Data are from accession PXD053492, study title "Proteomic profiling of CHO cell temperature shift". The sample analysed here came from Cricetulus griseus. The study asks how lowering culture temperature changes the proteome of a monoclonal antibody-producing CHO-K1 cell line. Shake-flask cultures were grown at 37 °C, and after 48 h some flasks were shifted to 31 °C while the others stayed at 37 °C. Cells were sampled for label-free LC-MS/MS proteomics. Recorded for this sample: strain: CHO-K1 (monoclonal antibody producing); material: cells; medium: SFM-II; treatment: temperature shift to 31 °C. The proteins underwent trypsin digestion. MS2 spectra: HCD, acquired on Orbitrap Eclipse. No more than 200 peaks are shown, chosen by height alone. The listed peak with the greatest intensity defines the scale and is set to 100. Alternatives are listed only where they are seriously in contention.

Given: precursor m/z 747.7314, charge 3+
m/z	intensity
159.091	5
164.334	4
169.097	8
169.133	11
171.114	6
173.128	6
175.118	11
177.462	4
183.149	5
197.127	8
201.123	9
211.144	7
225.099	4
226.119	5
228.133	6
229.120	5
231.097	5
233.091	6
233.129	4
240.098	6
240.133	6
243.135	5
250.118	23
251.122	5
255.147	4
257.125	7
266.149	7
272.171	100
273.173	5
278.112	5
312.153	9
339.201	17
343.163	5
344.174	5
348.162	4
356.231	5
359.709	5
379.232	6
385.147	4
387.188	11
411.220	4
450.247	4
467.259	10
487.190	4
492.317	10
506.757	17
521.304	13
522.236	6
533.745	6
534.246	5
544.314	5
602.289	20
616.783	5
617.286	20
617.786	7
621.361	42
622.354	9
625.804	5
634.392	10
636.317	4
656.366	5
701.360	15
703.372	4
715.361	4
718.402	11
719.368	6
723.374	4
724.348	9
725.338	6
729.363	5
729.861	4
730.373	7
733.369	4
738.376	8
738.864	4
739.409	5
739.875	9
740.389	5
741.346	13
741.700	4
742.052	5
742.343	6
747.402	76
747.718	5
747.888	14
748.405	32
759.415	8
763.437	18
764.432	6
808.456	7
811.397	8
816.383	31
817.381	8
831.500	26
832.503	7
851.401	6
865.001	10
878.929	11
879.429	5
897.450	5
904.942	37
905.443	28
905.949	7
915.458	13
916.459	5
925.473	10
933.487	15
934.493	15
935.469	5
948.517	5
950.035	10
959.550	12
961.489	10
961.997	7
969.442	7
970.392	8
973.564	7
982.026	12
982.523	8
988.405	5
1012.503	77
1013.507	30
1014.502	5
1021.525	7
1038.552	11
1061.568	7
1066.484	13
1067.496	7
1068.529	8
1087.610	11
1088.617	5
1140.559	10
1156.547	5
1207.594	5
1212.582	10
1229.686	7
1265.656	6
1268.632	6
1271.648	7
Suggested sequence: AAPPALLEPLQQPVDVSQDPR
Estimated confidence: 99%
Close rivals: none found
Modified residues: none | Elemental formula: C99H161N27O32 | Theoretical neutral mass: 2240.1801 Da | Precursor error: -3.4 ppm | Matched intensity: 37% | Order taken from the database: A1-P3, P4-L6, P9-L10, S17-D19
Fragment ions:
175.118 y1+
240.133 b3+
255.147 y2-NH3+
266.149 int. APP
272.171 y2+
273.173 y2+ isotope
312.153 int. PVD
339.201 int. PLQ
379.232 int. PPAL
411.220 int. PVDV
467.259 int. PLQQ
492.317 int. PPALL
506.757 y9++
521.304 b6+
602.289 y5+
621.361 int. PPALLE
625.804 y11-H2O++
634.392 b7+
701.360 y6+
739.875 y13++
742.052 parent-NH3+++
763.437 b8+
816.383 y7+
817.381 y7+ isotope
897.450 y8-H2O+
915.458 y8+
916.459 y8+ isotope
973.564 b10+
1012.503 y9+
1013.507 y9+ isotope
1014.502 y9+ 2nd isotope
1140.559 y10+
1229.686 b12+
1268.632 y11+